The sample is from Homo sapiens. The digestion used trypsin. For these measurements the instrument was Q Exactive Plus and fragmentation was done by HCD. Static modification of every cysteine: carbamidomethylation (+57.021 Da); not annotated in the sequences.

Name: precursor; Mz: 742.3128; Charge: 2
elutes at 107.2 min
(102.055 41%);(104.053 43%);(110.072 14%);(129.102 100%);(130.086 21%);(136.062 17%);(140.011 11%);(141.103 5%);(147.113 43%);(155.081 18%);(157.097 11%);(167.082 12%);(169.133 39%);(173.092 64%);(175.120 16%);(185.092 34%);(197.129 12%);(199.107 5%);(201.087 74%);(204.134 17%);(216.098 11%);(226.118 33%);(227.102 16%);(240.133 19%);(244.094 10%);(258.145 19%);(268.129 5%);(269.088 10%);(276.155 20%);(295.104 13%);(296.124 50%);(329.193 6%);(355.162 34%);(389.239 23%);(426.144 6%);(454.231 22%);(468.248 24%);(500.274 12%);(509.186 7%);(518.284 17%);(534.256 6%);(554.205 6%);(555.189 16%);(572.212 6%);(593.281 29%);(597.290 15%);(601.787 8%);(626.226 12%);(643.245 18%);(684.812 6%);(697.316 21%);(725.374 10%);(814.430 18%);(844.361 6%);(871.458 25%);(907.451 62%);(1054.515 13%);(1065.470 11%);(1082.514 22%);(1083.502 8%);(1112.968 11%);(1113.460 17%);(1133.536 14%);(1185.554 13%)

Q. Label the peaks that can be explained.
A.
| m/z | ion |
|---|---|
| 147.113 | y1 |
| 276.155 | y2 |
| 389.239 | y3 |
| 518.284 | y4 |
| 814.430 | y7 |
| 871.458 | y8 |
| 201.087 | b2 |
| 129.102 | y1-H2O |
| 130.086 | y1-NH3 |
| 258.145 | y2-H2O |
| 500.274 | y4-H2O |
| 1054.515 | y10-H3PO4 |
| 1185.554 | y11-H3PO4 |
| 593.281 | y11-H3PO4++ |
| 572.212 | b6-H3PO4 |
| 643.245 | b7-H3PO4 |
| 173.092 | a2 |
| 226.118 | internal GAP |
| 355.162 | internal PQE |
| 468.248 | internal PQEL |
| 597.290 | internal PQELE |
| 102.055 | Imm-E |
| 104.053 | Imm-M |

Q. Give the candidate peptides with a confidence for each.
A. AEMS(+79.97)NGAPQELEK
Match probability: 99%

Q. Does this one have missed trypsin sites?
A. Missed cleavages: none.